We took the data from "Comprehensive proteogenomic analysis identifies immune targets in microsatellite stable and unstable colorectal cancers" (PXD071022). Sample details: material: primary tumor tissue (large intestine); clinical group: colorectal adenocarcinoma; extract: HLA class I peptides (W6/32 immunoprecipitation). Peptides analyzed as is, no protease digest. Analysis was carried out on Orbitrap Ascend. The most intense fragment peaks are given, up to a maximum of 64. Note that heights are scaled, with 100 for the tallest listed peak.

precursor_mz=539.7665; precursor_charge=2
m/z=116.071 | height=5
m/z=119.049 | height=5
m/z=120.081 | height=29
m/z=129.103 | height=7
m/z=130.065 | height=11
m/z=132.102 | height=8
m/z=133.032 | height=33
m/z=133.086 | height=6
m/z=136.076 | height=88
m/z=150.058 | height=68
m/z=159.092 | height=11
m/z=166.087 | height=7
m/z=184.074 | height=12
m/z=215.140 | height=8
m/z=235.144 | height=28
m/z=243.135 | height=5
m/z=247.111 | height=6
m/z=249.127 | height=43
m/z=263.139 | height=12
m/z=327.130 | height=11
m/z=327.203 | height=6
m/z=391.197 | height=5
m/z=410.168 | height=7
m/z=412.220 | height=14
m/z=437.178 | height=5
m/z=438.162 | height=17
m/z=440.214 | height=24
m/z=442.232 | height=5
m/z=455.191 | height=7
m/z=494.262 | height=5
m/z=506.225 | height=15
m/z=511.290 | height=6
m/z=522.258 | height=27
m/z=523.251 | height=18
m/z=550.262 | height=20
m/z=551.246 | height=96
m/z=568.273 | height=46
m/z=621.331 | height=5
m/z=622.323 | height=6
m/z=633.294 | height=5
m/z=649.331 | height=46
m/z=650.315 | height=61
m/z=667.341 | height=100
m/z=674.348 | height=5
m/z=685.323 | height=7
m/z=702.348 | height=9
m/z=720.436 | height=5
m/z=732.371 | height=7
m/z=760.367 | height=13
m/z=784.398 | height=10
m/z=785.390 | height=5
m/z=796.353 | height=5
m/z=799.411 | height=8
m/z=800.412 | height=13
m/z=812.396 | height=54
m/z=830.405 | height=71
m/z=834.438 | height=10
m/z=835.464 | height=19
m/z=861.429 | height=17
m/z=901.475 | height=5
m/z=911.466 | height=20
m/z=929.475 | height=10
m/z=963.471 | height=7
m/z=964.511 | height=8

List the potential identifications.
QPDNIVYVM
Certainty: very strong, 99%
Could also be: none in contention

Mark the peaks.
136.076: immonium Y | 150.058: y1 | 235.144: internal VY-CO | 249.127: y2 | 263.139: internal VY | 327.130: internal PDN | 327.203: internal NIV | 437.178: b4-H2O | 438.162: b4-NH3 | 440.214: internal PDNI | 442.232: internal DNIV | 455.191: b4 | 550.262: b5-H2O | 551.246: b5-NH3 | 568.273: b5 | 649.331: b6-H2O | 650.315: b6-NH3 | 667.341: b6 | 702.348: internal PDNIVY | 812.396: b7-H2O | 830.405: b7 | 901.475: a8 | 911.466: b8-H2O | 929.475: b8